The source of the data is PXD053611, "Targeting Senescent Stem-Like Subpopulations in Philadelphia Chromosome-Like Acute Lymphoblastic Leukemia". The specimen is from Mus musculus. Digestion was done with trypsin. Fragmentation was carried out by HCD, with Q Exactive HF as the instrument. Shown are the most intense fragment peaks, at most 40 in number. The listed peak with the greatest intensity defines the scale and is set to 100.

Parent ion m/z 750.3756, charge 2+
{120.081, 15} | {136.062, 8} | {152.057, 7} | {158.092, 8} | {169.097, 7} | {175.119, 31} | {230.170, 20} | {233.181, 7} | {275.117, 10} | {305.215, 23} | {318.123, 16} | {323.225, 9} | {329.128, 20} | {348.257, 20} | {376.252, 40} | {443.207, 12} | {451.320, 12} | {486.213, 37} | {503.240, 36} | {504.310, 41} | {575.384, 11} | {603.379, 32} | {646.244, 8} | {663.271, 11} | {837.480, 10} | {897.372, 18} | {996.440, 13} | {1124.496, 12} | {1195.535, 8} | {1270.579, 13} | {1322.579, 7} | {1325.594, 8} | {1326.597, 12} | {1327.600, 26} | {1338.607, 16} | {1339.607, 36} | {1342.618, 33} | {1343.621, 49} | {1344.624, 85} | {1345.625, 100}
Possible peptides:
1. [TMTpro]-AQVFSC[Carbamidomethyl]PAC[Carbamidomethyl]R, probability 99%
Formula: C57[13C]7H103N17[15N]2O18S2
Matched intensity: 46%
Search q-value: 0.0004
Residues whose order the peaks leave open: F4-S5, P7-C9
Interpreted peaks:
imm F 120.081
y1-17 158.092
int PA 169.097
y1 175.119
cleaved tag 305.215
y2-17 318.123
int C[Carbamidomethyl]PA 329.128
a1 348.257
b1 376.252
y4-17 486.213
y4 503.240
b2 504.310
a3 575.384
b3 603.379
y5-17 646.244
y5 663.271
b5 837.480
y7 897.372
y8 996.440
y9 1124.496